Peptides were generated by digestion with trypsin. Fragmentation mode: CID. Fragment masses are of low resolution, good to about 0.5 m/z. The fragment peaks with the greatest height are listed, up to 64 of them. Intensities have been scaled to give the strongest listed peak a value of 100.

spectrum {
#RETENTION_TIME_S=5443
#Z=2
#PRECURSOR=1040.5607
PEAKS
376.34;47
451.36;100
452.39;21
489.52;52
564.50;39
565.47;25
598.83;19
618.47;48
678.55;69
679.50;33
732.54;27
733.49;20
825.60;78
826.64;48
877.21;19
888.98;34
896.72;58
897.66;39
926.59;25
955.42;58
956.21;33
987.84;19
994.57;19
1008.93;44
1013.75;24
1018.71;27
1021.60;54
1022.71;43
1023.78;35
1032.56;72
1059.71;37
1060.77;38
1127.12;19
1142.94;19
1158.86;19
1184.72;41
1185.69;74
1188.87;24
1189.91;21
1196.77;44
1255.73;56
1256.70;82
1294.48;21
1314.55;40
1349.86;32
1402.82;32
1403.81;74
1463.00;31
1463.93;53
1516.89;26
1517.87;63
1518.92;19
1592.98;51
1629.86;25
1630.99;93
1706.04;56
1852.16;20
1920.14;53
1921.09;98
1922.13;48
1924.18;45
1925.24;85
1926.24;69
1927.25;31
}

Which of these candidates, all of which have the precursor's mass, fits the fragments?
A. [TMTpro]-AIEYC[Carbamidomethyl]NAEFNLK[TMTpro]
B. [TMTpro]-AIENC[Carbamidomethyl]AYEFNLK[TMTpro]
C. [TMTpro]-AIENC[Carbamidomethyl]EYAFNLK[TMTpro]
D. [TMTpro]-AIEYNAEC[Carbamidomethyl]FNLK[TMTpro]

It's C: [TMTpro]-AIENC[Carbamidomethyl]EYAFNLK[TMTpro].

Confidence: secure, 99%
Peak annotations:
mz,ion
451.36,y1
825.60,y4
678.55,y3
896.72,y5
1255.73,b8
1021.60,b6
489.52,b2
618.47,b3
826.64,y4 isotope
376.34,b1
1022.71,b6 isotope
1184.72,b7
564.50,y2
897.66,y5 isotope
1059.71,y6
679.50,y3 isotope
1402.82,b9
1463.00,y9
732.54,b4
1516.89,b10
1629.86,b11
1188.87,y7
452.39,y1 isotope
1189.91,y7 isotope